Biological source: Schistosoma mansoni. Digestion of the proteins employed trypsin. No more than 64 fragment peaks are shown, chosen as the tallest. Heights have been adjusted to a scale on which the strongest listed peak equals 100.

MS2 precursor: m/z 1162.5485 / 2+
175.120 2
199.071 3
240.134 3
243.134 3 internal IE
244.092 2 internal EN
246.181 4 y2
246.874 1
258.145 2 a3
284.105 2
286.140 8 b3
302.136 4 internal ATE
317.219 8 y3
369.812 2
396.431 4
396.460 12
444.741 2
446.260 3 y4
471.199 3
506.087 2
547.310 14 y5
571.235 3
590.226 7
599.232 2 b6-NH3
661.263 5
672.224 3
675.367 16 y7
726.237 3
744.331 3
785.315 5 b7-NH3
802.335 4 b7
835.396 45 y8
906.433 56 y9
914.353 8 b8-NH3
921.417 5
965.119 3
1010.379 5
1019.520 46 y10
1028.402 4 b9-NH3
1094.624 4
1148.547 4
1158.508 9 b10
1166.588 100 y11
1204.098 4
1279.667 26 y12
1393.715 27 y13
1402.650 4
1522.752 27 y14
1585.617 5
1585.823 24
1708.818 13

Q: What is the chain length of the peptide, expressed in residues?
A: Length: 21 residues.

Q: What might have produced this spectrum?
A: DGIESNWENIFLAC(cam)GATEAVK - very strong, 99%

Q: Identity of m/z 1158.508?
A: The peak at m/z 1158.508 is b10: the first 10 residues (DGIESNWENI), charge 1+.

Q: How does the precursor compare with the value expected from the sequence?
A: The m/z calculates to 1162.5468, so the error is +1.5 ppm.